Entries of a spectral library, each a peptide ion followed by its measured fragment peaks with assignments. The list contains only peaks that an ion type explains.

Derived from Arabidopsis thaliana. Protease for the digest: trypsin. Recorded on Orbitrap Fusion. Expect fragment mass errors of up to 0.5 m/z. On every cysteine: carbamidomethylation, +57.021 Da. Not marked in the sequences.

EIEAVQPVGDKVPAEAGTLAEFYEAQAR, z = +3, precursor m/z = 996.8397
[
215.16[167] [a2]
225.17[114] [b2-H2O]
243.18[118] [b2]
354.21[187] [b3-H2O]
369.24[171] [y6(2+)]
372.24[149] [b3]
425.18[297] [b4-H2O]
443.22[319] [b4]
445.31[263] [y4]
514.30[90] [a5]
524.29[83] [b5-H2O]
542.30[224] [b5]
574.31[169] [y5]
670.42[94] [b6]
737.38[472] [y6]
738.37[155] [y6 M+1]
862.59[84] [y16(2+)]
884.42[626] [y7]
885.46[225] [y7 M+1]
1013.48[740] [y8]
1014.43[333] [y8 M+1]
1084.50[1000] [y9]
1085.54[432] [y9 M+1]
1160.31[524] [y22(2+)]
1197.61[340] [y10]
1198.57[169] [y10 M+1]
1247.65[116] [b12-H2O]
1265.67[247] [b12]
1266.56[91] [b12 M+1]
1298.64[149] [y11]
1355.67[265] [y12]
1356.63[117] [y12 M+1]
1426.66[143] [y13]
1723.83[352] [y16]
1724.81[281] [y16 M+1]
]
Assignment confidence: very high

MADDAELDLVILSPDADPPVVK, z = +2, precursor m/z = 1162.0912
[
433.26[30] [b4]
442.24[53] [y4]
486.33[30] [b5-H2O]
504.27[40] [b5]
521.29[72] [y5-H2O]
539.32[1000] [y5]
540.35[342] [y5 M+1]
615.35[51] [b6-H2O]
633.27[74] [b6]
746.29[93] [b7]
843.41[85] [b8-H2O]
861.35[118] [b8]
862.38[49] [b8 M+1]
937.58[169] [y9]
938.60[86] [y9 M+1]
956.49[31] [b9-H2O]
974.60[108] [b9]
975.48[62] [b9 M+1]
1024.65[143] [y10]
1073.39[89] [b10]
1137.67[175] [y11]
1138.65[157] [y11 M+1]
1250.72[186] [y12]
1349.77[53] [y13]
1350.79[47] [y13 M+1]
]
Assignment confidence: very high

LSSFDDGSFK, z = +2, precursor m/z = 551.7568
[
129.17[118] [y1-H2O]
147.07[140] [y1]
173.09[445] [a2]
201.19[223] [b2]
270.18[101] [b3-H2O]
294.24[233] [y2]
381.29[118] [y3]
420.21[96] [y4-H2O]
438.31[506] [y4]
439.25[125] [y4 M+1]
542.88[82] [p-H2O(2+)]
651.28[72] [y6-NH3]
668.32[755] [y6]
669.30[194] [y6 M+1]
815.38[357] [y7]
816.47[157] [y7 M+1]
902.41[1000] [y8]
903.45[547] [y8 M+1]
971.47[165] [y9-H2O]
972.65[106] [y9-H2O M+1]
989.40[915] [y9]
990.46[451] [y9 M+1]
]
Assignment confidence: very high

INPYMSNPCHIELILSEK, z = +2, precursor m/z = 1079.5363
[
228.11[474] [b2]
363.13[498] [y3]
476.17[703] [y4]
488.22[446] [b4]
670.34[458] [y11(2+)]
706.39[302] [b6]
803.52[271] [b7-NH3]
835.96[373] [y14(2+)]
900.37[267] [b8-NH3]
944.57[349] [y8]
966.47[1000] [y16(2+)]
1023.42[563] [y17(2+)]
1071.41[277] [p-NH3(2+)]
1338.75[895] [y11]
1339.79[609] [y11 M+1]
1539.75[378] [y13]
]
Assignment confidence: very high

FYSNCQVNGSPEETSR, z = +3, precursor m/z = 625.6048
[
136.08[124] [immonium Y]
157.09[67] [y1-H2O]
283.17[177] [a2]
345.18[89] [y3-H2O]
359.75[403] [y6(2+)]
621.35[131] [y5]
672.33[91] [b5]
700.31[105] [y6-H2O]
718.45[1000] [y6]
719.34[228] [y6 M+1]
782.27[113] [b6-H2O]
800.34[154] [b6]
805.51[101] [y7]
862.36[136] [y8]
959.47[108] [y9-NH3]
976.51[353] [y9]
]
Assignment confidence: very high

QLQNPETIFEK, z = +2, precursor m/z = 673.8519
[
129.08[178] [y1-H2O]
147.11[181] [y1]
214.15[369] [a2]
224.17[181] [b2-H2O]
225.09[188] [b2-NH3]
242.21[152] [b2]
276.14[246] [y2]
353.24[304] [b3-NH3]
423.21[478] [y3]
424.16[152] [y3 M+1]
432.33[168] [y7(2+)]
466.27[144] [b4-H2O]
519.22[121] [y4-NH3]
536.31[262] [y4]
637.38[276] [y5]
664.99[813] [p-H2O(2+)]
766.38[513] [y6]
783.39[178] [a7]
863.47[1000] [y7]
864.45[431] [y7 M+1]
977.54[464] [y8]
978.45[249] [y8 M+1]
1088.53[286] [y9-NH3]
1089.48[138] [y9-NH3 M+1]
1105.54[295] [y9]
1106.55[208] [y9 M+1]
1183.57[114] [b10-NH3]
]
Assignment confidence: very high